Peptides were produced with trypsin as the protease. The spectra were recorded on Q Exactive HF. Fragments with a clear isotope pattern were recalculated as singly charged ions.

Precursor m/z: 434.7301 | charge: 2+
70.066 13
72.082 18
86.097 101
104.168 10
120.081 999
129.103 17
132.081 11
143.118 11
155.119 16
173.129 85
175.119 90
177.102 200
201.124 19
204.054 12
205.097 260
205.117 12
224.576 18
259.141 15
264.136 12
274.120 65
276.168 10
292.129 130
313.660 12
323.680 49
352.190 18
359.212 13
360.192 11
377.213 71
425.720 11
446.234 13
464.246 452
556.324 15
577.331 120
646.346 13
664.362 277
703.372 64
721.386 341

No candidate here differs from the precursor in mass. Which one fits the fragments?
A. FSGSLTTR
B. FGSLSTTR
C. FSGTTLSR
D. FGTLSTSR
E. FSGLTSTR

Selected: B, FGSLSTTR. Matches among the b and y ions: 6 for A, 9 for B, 4 for C, 4 for D and 6 for E.

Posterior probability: 99%
Labelled peaks:
m/z 86.10: imm L/I
m/z 120.08: imm F
m/z 173.13: internal-SL-28
m/z 175.12: y1
m/z 177.10: a2
m/z 201.12: internal-SL
m/z 205.10: b2
m/z 259.14: y2-17
m/z 264.14: a3
m/z 274.12: b3-18
m/z 276.17: y2
m/z 292.13: b3
m/z 323.68: y6-18^2
m/z 352.19: y7-18^2
m/z 377.21: y3
m/z 425.72: p-18^2
m/z 446.23: y4-18
m/z 464.25: y4
m/z 577.33: y5
m/z 646.35: y6-18
m/z 664.36: y6
m/z 703.37: y7-18
m/z 721.39: y7